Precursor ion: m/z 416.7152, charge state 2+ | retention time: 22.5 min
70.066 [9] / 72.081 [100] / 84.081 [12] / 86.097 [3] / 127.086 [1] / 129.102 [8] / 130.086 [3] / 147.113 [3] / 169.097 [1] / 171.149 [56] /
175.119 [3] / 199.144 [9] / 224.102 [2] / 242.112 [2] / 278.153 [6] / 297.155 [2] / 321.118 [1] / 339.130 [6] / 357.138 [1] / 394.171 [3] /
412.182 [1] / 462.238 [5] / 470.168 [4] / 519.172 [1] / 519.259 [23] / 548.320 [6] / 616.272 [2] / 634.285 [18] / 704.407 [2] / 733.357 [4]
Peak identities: 147.11 y1+, 278.15 y2+, 462.24 y4+, 519.26 y5+, 634.29 y6+, 733.36 y7+, 199.14 b2+, 129.10 y1-H2O+, 130.09 y1-NH3+, 616.27 y6-H2O+, 171.15 a2+, 224.10 int. GPS-H2O, 242.11 int. GPS, 357.14 int. DGPS, 70.07 immonium P, 72.08 immonium V, 84.08 immonium K-NH3
Possible peptides:
1) VVDGPSMK | high, 99%
PTMs: none
Elemental formula: C35H61N9O12S
Calculated monoisotopic mass: 831.4160 Da
Mass error: -0.2 ppm
Matched intensity: 88%
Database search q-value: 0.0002
Protein match: Glyceraldehyde-3-phosphate dehydrogenase (DPMN_123012, A0A9D4GTI0)
Observed mass: 831.416 Da
Stretches of unproven order: P5-S6

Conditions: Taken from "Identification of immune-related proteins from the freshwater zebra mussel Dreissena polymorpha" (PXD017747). Sample species: Dreissena polymorpha. The digesting enzyme was trypsin. Instrument of acquisition: Q Exactive HF.